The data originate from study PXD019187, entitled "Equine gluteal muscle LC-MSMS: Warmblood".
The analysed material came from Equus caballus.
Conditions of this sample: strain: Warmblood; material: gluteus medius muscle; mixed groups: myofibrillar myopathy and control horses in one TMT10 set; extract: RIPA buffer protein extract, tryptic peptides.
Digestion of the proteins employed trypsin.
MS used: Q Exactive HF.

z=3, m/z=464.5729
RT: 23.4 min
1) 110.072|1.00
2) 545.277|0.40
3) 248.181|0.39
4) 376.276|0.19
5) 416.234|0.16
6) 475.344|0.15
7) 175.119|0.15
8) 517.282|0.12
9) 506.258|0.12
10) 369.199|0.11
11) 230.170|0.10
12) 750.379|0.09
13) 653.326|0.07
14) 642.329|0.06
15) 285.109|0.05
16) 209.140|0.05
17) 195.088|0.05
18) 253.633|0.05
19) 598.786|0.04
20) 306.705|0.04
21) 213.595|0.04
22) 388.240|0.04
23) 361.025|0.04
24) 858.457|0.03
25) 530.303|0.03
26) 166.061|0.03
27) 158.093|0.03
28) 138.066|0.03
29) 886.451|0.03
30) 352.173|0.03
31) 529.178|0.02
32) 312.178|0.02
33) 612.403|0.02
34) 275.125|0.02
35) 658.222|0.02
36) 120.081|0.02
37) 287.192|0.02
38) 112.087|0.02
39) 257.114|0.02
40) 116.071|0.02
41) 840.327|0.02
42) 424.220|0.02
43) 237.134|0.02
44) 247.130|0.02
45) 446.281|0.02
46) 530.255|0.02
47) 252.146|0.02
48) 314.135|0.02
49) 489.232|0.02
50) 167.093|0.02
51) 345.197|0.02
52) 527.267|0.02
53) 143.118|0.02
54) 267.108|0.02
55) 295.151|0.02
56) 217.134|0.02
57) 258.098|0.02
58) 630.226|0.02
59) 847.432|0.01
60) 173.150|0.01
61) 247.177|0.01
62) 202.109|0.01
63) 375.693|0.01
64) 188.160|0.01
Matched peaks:
ion	m/z
y1	175.12
y2	312.18
y3	369.20
y4	506.26
y4²⁺	253.63
y5	653.33
y6	750.38
y6²⁺	375.69
y7	847.43
y7²⁺	424.22
b1	287.19
b2	416.23
b3	545.28
b4	642.33
b6	886.45
y1-NH3	158.09
y2-NH3	295.15
y3-NH3	352.17
y4-NH3	489.23
b3-H2O	527.27
a2	388.24
a3	517.28
a6	858.46
HG-CO internal	167.09
HG internal	195.09
imm H	110.07
imm R-NH3	112.09
imm F	120.08
cleaved tag	230.17
Putative peptide: [TMT6plex]-GEEPPFHGHR
Conf.: confident, 99%
Not ruled out: none
Chemical formula: C59[13C]4H91N18[15N]O17; Monoisotopic mass: 1390.6945 Da; Precursor error: +1.7 ppm; Bonds covered: 9 of 9; Taxon: Equus caballus; Neutral mass: 1390.697 Da; Residues the ladder does not order: none